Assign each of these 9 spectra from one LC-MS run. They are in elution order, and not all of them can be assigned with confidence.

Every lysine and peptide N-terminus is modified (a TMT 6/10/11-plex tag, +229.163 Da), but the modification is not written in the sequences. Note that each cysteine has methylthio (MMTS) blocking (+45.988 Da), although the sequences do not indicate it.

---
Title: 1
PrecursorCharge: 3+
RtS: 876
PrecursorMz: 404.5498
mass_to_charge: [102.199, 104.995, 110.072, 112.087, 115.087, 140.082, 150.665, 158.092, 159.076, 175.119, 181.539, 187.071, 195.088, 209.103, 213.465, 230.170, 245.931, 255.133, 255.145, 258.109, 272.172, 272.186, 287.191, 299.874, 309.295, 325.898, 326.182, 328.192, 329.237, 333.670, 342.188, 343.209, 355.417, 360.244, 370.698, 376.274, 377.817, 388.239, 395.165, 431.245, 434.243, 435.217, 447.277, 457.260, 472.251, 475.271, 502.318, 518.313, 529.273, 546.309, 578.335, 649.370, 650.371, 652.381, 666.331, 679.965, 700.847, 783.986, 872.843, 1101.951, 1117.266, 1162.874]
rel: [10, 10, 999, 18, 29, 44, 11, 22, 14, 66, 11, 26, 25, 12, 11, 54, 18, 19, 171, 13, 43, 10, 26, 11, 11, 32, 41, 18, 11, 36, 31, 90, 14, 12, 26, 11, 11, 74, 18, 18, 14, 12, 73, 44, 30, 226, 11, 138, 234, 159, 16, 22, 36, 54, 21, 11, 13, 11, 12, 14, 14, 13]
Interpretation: GTSAHGEAPR
Est. probability: 99%
Other candidates: none found
Modified residues: only the fixed ones
Formula: C47[13C]4H83N16[15N]O17
Calculated monoisotopic mass: 1210.6257 Da
Matched intensity: 83%
Bond coverage: 9 of 9
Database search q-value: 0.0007
Protein: Heteroous nuclear ribonucleoprotein L (HNRNPL, G1U3I5)
Location: 585-594
Peptide ends: one end was not made by the enzyme
Stretches of unproven order: none
Matched peaks: {"immonium H": 110.072, "immonium R-17": 112.087, "y1-17": 158.092, "int(SA)": 159.076, "y1": 175.119, "int(GE)": 187.071, "int(HG)": 195.088, "int(AH)": 209.103, "intact tag": 230.170, "y2-17": 255.145, "int(GEA)": 258.109, "y2": 272.172, "b1": 287.191, "y3-17": 326.182, "y6^2": 333.670, "b5^2": 342.188, "y3": 343.209, "a2": 360.244, "b6^2": 370.698, "b2": 388.239, "int(AHGE)": 395.165, "b7^2": 435.217, "a3": 447.277, "b3-18": 457.260, "y4": 472.251, "b3": 475.271, "a4": 518.313, "y5": 529.273, "b4": 546.309, "y6": 666.331}

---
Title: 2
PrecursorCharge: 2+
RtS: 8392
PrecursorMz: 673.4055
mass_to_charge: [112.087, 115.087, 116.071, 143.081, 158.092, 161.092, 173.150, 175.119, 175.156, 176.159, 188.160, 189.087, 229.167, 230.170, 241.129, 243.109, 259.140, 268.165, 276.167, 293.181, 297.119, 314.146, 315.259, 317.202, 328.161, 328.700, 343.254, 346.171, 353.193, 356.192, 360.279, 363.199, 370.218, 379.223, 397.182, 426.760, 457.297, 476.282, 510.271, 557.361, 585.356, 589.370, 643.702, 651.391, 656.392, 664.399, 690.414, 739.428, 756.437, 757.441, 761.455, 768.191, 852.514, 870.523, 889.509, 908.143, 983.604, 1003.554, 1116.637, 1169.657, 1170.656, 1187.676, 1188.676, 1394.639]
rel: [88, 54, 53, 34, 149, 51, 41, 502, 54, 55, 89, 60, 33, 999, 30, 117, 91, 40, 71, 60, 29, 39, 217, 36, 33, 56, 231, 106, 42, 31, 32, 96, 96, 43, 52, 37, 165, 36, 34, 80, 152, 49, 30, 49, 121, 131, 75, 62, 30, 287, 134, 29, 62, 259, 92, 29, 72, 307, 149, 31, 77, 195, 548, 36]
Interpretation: LNQATLISTR
Est. probability: 99%
Other candidates: none found
Modified residues: only the fixed ones
Formula: C55[13C]4H105N16[15N]O18
Calculated monoisotopic mass: 1344.7928 Da
Matched intensity: 68%
Bond coverage: 9 of 9
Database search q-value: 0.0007
Stretches of unproven order: none
Matched peaks: {"immonium R-17": 112.087, "y1-17": 158.092, "int(ST-28)": 161.092, "y1": 175.119, "int(ST)": 189.087, "intact tag": 230.170, "int(NQ)": 243.109, "y2-17": 259.140, "y2": 276.167, "int(NQA)": 314.146, "a1": 315.259, "b1": 343.254, "y3-17": 346.171, "y3": 363.199, "b2": 457.297, "y4": 476.282, "a3": 557.361, "b3": 585.356, "y5": 589.370, "b4": 656.392, "p-18^2": 664.399, "y6": 690.414, "b5-18": 739.428, "b5": 757.441, "y7": 761.455, "b6-18": 852.514, "b6": 870.523, "y8": 889.509, "b7": 983.604, "y9": 1003.554}

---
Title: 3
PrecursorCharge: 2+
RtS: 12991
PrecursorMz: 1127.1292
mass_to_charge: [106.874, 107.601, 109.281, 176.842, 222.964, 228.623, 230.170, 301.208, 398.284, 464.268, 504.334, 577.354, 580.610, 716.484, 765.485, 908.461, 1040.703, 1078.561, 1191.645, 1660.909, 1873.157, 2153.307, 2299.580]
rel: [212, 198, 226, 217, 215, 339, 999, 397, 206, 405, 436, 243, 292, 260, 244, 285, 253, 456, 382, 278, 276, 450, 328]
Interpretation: AYLESDVAISEELVQK selected as M+1
Est. probability: 99%
Other candidates: none found
Modified residues: only the fixed ones
Formula: C95[13C]8H168N20[15N]2O33
Calculated monoisotopic mass: 2251.2353 Da
Matched intensity: 51%
Bond coverage: 8 of 15
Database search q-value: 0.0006
Protein: Reticulon (RTN4, G1T2I5)
Location: 993-1008
Stretches of unproven order: E4-D6, V7-A8, S10-E12, L13-V14, Q15-K16
Matched peaks: {"intact tag": 230.170, "b1": 301.208, "b2": 464.268, "y2": 504.334, "b3": 577.354, "y4": 716.484, "b6": 908.461, "b8": 1078.561, "b9": 1191.645}

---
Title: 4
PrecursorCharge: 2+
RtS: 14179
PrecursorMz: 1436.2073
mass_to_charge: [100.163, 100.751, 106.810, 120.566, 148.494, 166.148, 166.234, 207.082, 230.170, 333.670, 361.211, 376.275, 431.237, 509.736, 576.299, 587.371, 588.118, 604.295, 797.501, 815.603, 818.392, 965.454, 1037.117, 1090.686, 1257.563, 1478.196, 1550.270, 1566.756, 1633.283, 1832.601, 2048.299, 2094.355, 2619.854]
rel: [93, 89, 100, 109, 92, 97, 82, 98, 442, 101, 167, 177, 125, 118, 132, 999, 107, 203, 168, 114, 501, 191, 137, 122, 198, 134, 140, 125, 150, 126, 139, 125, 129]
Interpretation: MNEVDFYEPFMDEPTPIPNK
Est. probability: 90%
Other candidates: none found
Modified residues: only the fixed ones
Formula: C125[13C]8H197N25[15N]2O39S2
Calculated monoisotopic mass: 2870.3912 Da
Matched intensity: 55%
Bond coverage: 8 of 19
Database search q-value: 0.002
Protein: Calsequestrin-2 (CASQ2, P31235)
Location: 211-230
Stretches of unproven order: N2-E3, V4-D5, Y7-E8, P9-T15, P16-I17, P18-N19
Matched peaks: {"intact tag": 230.170, "b1": 361.211, "y1": 376.275, "a3": 576.299, "y3": 587.371, "b3": 604.295, "y5": 797.501, "b5": 818.392, "b6": 965.454, "b8": 1257.563}

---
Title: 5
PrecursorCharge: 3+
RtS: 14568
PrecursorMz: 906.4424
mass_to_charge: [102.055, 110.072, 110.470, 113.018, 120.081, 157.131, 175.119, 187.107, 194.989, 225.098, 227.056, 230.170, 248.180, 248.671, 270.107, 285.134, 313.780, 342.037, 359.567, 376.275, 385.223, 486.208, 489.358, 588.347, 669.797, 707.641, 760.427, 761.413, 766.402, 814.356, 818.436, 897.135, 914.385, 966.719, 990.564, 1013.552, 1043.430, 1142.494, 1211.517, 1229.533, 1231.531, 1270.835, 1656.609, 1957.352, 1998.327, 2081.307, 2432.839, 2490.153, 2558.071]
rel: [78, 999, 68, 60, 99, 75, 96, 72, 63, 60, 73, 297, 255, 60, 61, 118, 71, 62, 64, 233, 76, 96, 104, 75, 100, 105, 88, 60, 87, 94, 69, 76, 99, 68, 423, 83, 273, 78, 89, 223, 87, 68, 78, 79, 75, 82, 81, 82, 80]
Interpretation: TASFECEVSHFNVPSMWLK selected as M+1
Est. probability: 50%
Other candidates: TASFECEVSHFN[Deamidated]VPSMWLK - 35%
A deamidated peptide is hard to tell from a heavier isotope of the unmodified one.
Protein: Titin (Q28633)
Location: 1625-1643
Matched peaks for the first candidate: {"immonium E": 102.055, "immonium H": 110.072, "immonium F": 120.081, "int(VS)": 187.107, "int(SH)": 225.098, "intact tag": 230.170, "int(HF)": 285.134, "y1": 376.275, "int(SHFN)": 486.208, "y2": 489.358, "b12^2": 814.356, "b6": 914.385, "y6": 990.564, "b7": 1043.430, "b8": 1142.494, "b9-18": 1211.517, "b9": 1229.533}

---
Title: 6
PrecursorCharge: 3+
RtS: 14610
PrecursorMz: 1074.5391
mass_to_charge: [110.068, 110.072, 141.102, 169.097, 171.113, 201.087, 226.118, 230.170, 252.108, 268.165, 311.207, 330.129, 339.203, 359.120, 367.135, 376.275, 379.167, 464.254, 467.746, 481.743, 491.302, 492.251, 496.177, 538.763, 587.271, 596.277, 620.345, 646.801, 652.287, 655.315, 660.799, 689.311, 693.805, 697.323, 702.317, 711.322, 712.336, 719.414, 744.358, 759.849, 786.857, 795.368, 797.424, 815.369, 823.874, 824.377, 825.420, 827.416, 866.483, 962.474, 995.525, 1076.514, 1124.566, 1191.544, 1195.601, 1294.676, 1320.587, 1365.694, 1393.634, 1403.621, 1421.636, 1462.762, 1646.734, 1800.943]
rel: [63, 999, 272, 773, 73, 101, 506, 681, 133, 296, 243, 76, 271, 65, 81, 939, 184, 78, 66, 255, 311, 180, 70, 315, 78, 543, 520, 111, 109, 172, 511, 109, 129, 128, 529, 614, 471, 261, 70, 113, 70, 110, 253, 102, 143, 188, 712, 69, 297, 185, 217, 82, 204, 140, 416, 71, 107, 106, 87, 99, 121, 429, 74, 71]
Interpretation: CIYGLHNDETPAGLPAVAEEFVEDK
Est. probability: 99%
Other candidates: none found
Modified residues: only the fixed ones
Formula: C137[13C]8H223N31[15N]2O45S2
Calculated monoisotopic mass: 3220.5826 Da
Matched intensity: 93%
Bond coverage: 23 of 24
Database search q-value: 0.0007
Protein: Albumin (ALB, P49065)
Location: 313-337
Peptide ends: one end was not made by the enzyme
Stretches of unproven order: P15-A16
Matched peaks: {"immonium H": 110.072, "int(PA-28)": 141.102, "int(PA)": 169.097, "int(GL)": 171.113, "int(AE)": 201.087, "int(PAG)": 226.118, "intact tag": 230.170, "int(HN)": 252.108, "int(GLP)": 268.165, "int(AEE)": 330.129, "int(PAGL)": 339.203, "int(NDE)": 359.120, "int(HND)": 367.135, "y1": 376.275, "b1": 379.167, "a2": 464.254, "b6^2": 481.743, "y2": 491.302, "b2": 492.251, "int(HNDE)": 496.177, "b7^2": 538.763, "b8-18^2": 587.271, "b8^2": 596.277, "y3": 620.345, "b9-17^2": 652.287, "b3": 655.315, "b9^2": 660.799, "b10-18^2": 702.317, "b10^2": 711.322, "b4": 712.336, "y4": 719.414, "b11^2": 759.849, "b12-17^2": 786.857, "b12^2": 795.368, "a5": 797.424, "b13-17^2": 815.369, "b13^2": 823.874, "b13^2 13C": 824.377, "b5": 825.420, "y5": 866.483, "b6": 962.474, "y6": 995.525, "b7": 1076.514, "y7": 1124.566, "b8": 1191.544, "y8": 1195.601, "y9": 1294.676, "b9": 1320.587, "a10": 1393.634, "b10-18": 1403.621, "b10": 1421.636, "y11": 1462.762, "y15": 1800.943}

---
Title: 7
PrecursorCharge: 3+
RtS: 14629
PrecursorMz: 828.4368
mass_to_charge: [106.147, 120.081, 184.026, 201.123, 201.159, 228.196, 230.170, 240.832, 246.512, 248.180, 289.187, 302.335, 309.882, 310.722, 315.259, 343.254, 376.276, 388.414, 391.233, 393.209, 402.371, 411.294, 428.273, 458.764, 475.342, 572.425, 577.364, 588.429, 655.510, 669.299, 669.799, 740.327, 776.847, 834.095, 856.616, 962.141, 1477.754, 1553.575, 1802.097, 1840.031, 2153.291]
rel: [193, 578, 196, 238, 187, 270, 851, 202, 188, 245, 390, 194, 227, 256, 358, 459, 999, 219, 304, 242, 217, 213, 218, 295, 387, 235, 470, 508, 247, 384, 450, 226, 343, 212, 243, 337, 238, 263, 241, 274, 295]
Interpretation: IPHFGYCDEVDLTELVK selected as M+1
Est. probability: 85%
Other candidates: none found
Modified residues: only the fixed ones
Formula: C107[13C]8H178N22[15N]2O32S2
Calculated monoisotopic mass: 2481.2689 Da
Matched intensity: 47%
Bond coverage: 7 of 16
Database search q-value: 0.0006
Stretches of unproven order: P2-H3, F4-G5, Y6-E9, V10-E14
Matched peaks: {"immonium F": 120.081, "intact tag": 230.170, "b3^2": 289.187, "a1": 315.259, "b1": 343.254, "y1": 376.276, "b5^2": 391.233, "y2": 475.342, "b3": 577.364, "y3": 588.429, "b9^2": 669.299, "b9^2 13C": 669.799}

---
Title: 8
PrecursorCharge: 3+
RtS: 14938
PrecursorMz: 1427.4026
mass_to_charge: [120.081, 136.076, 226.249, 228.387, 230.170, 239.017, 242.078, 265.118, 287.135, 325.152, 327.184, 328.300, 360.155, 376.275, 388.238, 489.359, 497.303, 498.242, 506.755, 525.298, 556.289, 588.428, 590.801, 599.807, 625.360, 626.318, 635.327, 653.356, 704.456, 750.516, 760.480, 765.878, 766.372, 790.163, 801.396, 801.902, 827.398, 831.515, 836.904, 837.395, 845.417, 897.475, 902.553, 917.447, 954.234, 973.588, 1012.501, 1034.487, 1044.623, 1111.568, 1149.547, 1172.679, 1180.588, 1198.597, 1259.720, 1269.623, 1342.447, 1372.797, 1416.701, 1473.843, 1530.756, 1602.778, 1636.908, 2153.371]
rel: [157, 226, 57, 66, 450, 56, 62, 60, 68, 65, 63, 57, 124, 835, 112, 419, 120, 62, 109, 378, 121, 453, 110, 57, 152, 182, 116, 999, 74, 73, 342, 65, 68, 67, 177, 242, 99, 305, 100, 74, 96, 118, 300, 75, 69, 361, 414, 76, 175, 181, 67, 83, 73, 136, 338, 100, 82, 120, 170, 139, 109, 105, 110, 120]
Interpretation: GTHQPFDVSAFNASYTDSGLFGIYTISQAAAAGDVIK selected as M+2
Est. probability: 99%
Other candidates: none found
Modified residues: only the fixed ones
Formula: C188[13C]8H295N45[15N]2O60
Calculated monoisotopic mass: 4277.1686 Da
Matched intensity: 87%
Bond coverage: 25 of 36
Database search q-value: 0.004
Protein: Cytochrome b-c1 complex subunit 2, mitochondrial (LOC100347143, G1SKN0)
Location: 316-352
Stretches of unproven order: G1-T2, P5-F6, S14-D17, S18-I23, G33-D34
Matched peaks: {"immonium F": 120.081, "immonium Y": 136.076, "intact tag": 230.170, "int(YT)": 265.118, "int(SQA)": 287.135, "b4^2": 327.184, "int(PFD)": 360.155, "y1": 376.275, "b2": 388.238, "y2": 489.359, "a3": 497.303, "b7-17^2": 498.242, "b7^2": 506.755, "b3": 525.298, "b8^2": 556.289, "y3": 588.428, "b9-18^2": 590.801, "b9^2": 599.807, "a4": 625.360, "b10-18^2": 626.318, "b10^2": 635.327, "b4": 653.356, "y5": 760.480, "b12^2": 765.878, "b13^2": 801.396, "b13^2 13C": 801.902, "y6": 831.515, "b6": 897.475, "y7": 902.553, "b15-18^2": 917.447, "y8": 973.588, "b7": 1012.501, "b17^2": 1034.487, "y9": 1044.623, "b8": 1111.568, "y10": 1172.679, "b9-18": 1180.588, "b9": 1198.597, "y11": 1259.720, "b10": 1269.623, "y12": 1372.797, "b11": 1416.701, "y13": 1473.843, "b12": 1530.756, "y14": 1636.908}

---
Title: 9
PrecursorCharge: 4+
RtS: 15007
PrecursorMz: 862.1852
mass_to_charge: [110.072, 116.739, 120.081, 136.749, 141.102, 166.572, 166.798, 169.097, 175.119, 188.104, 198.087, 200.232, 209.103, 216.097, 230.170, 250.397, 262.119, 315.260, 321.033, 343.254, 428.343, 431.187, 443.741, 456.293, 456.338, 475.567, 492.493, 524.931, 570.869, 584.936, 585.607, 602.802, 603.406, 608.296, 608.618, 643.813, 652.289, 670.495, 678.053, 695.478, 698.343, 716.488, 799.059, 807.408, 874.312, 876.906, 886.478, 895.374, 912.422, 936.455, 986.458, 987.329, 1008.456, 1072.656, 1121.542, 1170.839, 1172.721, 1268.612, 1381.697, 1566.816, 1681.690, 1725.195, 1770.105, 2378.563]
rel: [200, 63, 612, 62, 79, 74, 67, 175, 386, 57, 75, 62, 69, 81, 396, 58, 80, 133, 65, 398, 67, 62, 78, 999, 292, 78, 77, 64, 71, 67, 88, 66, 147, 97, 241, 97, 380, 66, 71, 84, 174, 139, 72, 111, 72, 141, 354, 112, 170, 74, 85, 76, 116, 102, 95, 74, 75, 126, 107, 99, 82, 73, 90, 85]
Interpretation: GYLEDEHAAAHAEEAFFNTILPAFDPALR selected as M+1
Est. probability: 90%
Other candidates: none found
Modified residues: only the fixed ones
Formula: C155[13C]4H231N38[15N]O47
Calculated monoisotopic mass: 3443.6989 Da
Matched intensity: 52%
Bond coverage: 9 of 28
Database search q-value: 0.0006
Protein: mRNA(cytosine(6666)) deaminase (APOBEC2, G1U7Q3)
Location: 91-119
Stretches of unproven order: G1-D5, H7-A9, H11-E14, F16-L21, P22-D25, P26-L28
Matched peaks: {"immonium H": 110.072, "immonium F": 120.081, "int(PA-28)": 141.102, "int(PA)": 169.097, "y1": 175.119, "int(NT-28)": 188.104, "int(NT-18)": 198.087, "int(HA)": 209.103, "int(NT)": 216.097, "intact tag": 230.170, "int(FN)": 262.119, "y8^2": 443.741, "y4": 456.293, "b14^3": 584.936, "b9^2": 608.296, "b15^3": 608.618, "b10^2": 643.813, "b5": 807.408, "b14^2": 876.906, "y8": 886.478, "b15^2": 912.422, "b6": 936.455, "b10-18": 1268.612}

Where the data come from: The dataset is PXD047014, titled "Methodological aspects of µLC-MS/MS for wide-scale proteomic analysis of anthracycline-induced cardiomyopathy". Source organism: Oryctolagus cuniculus. Experimental condition: strain: New Zealand White; material: left ventricular myocardium; tmt channels: daunorubicin-treated and saline control, 3 animals each. The peptides result from digestion with trypsin. Instrument used: Q Exactive. Fragmentation used: HCD.